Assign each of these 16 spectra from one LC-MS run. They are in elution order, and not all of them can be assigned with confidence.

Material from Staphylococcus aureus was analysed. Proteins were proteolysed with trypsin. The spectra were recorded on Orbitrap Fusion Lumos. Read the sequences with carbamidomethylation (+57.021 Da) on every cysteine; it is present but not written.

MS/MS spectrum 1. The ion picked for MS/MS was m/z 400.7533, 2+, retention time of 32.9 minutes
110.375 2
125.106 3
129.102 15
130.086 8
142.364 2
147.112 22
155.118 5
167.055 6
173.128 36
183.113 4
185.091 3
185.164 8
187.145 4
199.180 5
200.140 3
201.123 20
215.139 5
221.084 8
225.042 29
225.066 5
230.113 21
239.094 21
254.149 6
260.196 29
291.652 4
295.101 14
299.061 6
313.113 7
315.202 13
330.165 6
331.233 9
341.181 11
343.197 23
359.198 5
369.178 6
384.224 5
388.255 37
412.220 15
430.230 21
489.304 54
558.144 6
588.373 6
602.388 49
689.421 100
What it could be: none found

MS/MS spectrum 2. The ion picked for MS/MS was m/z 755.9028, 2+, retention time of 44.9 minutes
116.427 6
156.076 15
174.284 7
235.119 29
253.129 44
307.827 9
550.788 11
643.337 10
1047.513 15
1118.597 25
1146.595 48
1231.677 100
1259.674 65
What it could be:
  NHLNDKGLTVSGQK	toss-up
Peak labels: 1146.595 = y11 | 1259.674 = y12

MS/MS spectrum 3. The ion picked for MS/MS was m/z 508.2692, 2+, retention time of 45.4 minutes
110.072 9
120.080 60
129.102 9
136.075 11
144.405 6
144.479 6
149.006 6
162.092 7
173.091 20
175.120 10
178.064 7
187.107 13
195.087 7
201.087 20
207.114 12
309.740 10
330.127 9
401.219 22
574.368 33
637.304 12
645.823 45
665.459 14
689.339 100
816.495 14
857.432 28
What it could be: no peptide assigned

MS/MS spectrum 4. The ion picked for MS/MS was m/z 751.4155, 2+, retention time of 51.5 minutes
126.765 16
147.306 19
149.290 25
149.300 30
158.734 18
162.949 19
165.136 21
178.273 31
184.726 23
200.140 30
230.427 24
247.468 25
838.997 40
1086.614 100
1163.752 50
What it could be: unknown

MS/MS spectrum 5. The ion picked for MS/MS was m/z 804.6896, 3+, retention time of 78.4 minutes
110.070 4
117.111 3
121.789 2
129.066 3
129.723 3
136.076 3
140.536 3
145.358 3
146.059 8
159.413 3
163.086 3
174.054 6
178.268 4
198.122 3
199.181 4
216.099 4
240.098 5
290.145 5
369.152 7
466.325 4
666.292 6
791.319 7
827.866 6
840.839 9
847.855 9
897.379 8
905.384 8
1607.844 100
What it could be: unidentified

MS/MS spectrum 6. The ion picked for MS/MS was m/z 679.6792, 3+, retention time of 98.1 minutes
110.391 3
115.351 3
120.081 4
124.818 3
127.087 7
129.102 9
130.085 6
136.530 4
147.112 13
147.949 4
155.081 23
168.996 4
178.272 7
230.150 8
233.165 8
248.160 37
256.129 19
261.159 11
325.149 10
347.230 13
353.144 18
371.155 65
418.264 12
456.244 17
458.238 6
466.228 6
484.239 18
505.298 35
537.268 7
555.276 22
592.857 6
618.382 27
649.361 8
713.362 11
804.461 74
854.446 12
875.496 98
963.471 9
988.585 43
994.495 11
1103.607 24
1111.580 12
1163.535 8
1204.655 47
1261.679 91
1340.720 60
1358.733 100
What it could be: no confident match

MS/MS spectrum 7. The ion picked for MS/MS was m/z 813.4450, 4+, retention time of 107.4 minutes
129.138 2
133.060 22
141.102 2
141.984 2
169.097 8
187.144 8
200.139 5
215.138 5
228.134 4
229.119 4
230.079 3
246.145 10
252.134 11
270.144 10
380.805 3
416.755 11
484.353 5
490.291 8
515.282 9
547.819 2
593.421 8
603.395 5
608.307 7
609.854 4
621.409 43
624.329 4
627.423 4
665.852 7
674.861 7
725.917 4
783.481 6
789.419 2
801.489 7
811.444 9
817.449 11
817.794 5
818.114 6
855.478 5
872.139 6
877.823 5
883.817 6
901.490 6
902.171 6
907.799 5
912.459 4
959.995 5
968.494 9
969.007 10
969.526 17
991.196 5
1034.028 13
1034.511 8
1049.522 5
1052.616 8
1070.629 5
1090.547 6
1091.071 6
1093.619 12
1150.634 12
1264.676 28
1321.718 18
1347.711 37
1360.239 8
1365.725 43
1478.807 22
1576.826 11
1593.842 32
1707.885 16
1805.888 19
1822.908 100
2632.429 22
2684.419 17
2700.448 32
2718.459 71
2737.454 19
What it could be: unassigned

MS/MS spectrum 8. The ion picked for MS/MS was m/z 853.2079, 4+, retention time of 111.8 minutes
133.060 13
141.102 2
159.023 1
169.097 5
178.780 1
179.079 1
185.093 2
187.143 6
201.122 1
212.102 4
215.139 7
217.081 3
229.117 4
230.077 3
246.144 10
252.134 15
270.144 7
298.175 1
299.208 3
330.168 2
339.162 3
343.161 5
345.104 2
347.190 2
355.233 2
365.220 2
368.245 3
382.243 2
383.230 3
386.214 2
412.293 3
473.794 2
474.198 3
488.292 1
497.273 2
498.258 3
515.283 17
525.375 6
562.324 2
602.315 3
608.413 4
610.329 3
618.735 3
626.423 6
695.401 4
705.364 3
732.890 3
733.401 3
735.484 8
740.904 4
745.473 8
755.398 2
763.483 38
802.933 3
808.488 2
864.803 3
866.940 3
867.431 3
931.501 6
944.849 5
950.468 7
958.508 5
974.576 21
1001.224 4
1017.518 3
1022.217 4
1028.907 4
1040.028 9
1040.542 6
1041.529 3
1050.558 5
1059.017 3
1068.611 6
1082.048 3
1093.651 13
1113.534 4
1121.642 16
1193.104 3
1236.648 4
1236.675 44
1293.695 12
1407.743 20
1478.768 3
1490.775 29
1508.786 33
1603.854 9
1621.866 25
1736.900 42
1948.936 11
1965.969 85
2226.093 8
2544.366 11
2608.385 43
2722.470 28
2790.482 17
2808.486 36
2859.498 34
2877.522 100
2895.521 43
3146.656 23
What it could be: no confident match

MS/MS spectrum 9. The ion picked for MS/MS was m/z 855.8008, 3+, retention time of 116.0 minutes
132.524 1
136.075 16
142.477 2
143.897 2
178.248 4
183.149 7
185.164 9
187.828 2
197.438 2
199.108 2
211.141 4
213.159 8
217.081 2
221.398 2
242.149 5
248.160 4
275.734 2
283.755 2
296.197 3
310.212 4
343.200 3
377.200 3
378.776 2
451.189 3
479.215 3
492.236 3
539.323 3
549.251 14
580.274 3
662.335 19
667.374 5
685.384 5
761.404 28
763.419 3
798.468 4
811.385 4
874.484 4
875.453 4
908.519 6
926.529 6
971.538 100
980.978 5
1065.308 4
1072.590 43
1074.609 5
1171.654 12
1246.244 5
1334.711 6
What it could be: no peptide assigned

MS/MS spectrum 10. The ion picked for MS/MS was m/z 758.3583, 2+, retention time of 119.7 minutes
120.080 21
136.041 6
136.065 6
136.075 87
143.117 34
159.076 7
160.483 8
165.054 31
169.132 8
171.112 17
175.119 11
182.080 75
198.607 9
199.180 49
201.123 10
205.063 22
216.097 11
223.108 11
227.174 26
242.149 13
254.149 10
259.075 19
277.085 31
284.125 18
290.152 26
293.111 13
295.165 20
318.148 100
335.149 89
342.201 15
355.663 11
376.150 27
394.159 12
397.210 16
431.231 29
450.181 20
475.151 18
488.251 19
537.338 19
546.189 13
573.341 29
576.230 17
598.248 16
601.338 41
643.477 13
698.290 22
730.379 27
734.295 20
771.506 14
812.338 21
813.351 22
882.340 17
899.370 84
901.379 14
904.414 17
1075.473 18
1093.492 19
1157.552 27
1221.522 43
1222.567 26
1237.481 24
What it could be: none found

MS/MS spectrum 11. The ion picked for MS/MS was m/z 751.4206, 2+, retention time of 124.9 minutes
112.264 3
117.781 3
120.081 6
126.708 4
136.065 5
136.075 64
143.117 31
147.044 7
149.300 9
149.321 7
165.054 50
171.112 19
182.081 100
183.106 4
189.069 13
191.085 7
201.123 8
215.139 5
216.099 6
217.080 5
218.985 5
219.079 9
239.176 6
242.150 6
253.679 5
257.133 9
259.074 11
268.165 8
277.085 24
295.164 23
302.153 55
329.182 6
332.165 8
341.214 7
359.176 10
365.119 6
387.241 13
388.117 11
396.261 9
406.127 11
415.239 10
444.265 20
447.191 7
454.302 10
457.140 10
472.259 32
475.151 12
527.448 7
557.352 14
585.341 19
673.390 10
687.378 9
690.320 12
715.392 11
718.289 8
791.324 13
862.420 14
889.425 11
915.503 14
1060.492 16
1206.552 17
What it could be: not identified

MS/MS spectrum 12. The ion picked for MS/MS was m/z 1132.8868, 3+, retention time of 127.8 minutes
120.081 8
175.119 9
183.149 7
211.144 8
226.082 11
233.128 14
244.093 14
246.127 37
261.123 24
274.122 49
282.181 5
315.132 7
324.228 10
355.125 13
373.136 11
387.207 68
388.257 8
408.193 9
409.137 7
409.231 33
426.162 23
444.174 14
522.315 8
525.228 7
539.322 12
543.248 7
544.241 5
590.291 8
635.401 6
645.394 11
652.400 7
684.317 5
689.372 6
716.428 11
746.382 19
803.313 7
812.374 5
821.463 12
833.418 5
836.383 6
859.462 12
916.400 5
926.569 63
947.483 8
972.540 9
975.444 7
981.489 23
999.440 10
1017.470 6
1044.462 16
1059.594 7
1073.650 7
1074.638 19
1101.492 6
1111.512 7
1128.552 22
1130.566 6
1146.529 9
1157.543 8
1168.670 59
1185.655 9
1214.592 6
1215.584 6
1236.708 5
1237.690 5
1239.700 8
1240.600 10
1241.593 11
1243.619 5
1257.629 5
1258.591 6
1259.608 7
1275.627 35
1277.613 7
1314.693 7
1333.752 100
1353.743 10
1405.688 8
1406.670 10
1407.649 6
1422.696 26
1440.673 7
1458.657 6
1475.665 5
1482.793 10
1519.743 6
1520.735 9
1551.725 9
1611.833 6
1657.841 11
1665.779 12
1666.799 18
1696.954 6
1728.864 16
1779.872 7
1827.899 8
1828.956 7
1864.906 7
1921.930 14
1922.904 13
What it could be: no peptide assigned
Several fragments fit a peptide of similar m/z: ENEAVLQYCVDHQITFIPYFPLASGILAGK/3 at m/z 1131.91, with 244.093 = b2 | 373.136 = b3 | 388.257 = y4 | 444.174 = b4 | 645.394 = y7 | 716.428 = y8 | 926.569 = y10 | 1333.752 = y13

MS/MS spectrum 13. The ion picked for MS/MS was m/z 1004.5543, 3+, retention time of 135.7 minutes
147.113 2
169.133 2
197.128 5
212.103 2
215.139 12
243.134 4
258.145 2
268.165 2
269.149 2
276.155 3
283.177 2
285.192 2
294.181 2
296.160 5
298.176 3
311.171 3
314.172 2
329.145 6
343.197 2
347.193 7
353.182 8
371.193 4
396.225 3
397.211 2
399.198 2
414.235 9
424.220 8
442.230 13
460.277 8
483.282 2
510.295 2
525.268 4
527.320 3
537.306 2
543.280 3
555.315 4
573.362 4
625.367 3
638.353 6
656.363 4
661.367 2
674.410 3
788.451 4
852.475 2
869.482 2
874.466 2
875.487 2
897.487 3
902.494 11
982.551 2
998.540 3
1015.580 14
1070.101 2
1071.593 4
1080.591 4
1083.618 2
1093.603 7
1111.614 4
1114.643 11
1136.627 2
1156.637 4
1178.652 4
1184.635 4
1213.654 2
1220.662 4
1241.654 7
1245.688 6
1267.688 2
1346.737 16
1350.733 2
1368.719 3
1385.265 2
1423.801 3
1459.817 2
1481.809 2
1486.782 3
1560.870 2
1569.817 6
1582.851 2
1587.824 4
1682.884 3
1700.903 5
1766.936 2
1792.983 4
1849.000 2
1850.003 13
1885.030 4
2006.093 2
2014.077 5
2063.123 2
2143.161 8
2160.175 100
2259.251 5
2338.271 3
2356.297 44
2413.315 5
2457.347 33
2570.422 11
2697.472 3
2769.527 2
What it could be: not identified

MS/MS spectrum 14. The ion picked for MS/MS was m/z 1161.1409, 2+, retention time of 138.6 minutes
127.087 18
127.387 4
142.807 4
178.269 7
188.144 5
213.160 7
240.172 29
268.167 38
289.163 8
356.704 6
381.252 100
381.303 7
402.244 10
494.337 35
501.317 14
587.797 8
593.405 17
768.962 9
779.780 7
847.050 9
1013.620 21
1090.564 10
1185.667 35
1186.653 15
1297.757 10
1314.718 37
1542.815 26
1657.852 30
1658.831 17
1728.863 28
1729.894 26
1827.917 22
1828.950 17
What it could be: unknown

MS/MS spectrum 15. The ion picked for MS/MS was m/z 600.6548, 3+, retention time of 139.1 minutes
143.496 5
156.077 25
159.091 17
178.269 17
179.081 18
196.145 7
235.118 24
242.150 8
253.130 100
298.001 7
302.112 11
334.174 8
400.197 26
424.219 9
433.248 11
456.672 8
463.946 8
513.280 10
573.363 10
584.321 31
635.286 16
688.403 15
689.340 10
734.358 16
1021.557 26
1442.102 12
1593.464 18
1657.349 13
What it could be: no reliable match

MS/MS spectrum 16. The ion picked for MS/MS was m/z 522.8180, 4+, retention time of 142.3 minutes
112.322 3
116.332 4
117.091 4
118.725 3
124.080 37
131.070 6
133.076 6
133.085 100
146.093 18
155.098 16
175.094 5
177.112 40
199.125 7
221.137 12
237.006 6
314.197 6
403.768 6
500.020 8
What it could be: unknown